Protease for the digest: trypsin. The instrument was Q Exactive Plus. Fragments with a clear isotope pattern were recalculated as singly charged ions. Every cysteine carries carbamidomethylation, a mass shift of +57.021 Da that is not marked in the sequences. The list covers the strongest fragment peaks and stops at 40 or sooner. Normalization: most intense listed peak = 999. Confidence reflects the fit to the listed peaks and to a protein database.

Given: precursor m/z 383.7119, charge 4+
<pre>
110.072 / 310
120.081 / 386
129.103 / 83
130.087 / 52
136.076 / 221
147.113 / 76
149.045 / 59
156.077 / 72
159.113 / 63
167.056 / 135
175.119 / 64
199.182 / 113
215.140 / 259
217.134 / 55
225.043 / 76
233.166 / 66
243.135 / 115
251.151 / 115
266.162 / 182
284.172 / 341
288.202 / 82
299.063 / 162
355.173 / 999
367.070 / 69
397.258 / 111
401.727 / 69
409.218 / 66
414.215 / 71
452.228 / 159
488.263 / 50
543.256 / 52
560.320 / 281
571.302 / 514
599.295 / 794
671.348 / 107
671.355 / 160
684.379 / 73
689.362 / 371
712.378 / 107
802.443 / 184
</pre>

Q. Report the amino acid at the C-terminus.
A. Lysine [K].

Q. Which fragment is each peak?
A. 147.113 y1 | 284.172 y2 | 397.258 y3 | 560.320 y4 | 689.362 y5 | 802.443 y6 | 401.727 y6 2+ | 129.103 y1-H2O | 130.087 y1-NH3 | 266.162 y2-H2O | 671.348 y5-H2O | 355.173 b3-H2O | 452.228 b4-H2O | 599.295 b5-H2O | 712.378 b6-H2O | 215.140 LE-CO internal | 243.135 LE internal | 251.151 LH internal | 414.215 YLH internal | 488.263 SRPF internal | 543.256 EYLH internal | 110.072 immonium H | 120.081 immonium F | 136.076 immonium Y

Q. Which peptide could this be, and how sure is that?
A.
- ESRPFILEYLHK, confident, 99%

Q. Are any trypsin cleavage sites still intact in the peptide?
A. None were missed.

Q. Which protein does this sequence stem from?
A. Oxygen-insensitive NADPH nitroreductase (nfsA, A0A7H8UIU0), residues 223 to 234.